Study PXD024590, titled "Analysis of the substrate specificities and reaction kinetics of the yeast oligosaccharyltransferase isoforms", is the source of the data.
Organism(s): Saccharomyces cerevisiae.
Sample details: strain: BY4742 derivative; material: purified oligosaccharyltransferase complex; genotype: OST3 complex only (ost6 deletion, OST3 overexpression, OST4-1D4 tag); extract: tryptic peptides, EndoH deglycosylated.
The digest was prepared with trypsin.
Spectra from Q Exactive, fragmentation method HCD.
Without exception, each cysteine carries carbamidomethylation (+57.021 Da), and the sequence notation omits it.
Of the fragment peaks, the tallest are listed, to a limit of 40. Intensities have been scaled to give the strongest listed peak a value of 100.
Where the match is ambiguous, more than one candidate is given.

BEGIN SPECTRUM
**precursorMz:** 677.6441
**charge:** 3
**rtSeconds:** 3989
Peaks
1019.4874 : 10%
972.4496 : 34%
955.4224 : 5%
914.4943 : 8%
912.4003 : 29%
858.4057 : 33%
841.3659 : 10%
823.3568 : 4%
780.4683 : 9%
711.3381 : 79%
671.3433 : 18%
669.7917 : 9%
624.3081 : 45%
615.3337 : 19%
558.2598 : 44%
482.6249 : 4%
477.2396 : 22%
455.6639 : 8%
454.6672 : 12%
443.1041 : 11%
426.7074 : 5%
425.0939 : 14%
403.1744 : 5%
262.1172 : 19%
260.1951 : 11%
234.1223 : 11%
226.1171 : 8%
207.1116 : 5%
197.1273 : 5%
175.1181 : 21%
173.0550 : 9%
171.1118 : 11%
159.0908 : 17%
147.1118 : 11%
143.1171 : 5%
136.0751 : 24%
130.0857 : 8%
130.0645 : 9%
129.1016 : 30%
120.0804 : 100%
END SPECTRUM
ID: DGGDKPPSSAFNFSFNTSR (confidence 0.99)
Mods: none
Error: -1.2 ppm
Share of listed intensity explained: 57%
Cleavages seen: 9 of 18
Taxon: Saccharomyces cerevisiae
Order not fixed by the main ion series: D1-G2, G3-S9, N16-S18
Fragment matches: 120.0804 immonium F, 173.0550 b2+, 175.1181 y1+, 234.1223 int. FN-CO, 262.1172 int. FN, 477.2396 y4+, 624.3081 y5+, 711.3381 y6+, 823.3568 b9-H2O+, 841.3659 b9+, 858.4057 y7+, 912.4003 b10+, 955.4224 y8-NH3+, 972.4496 y8+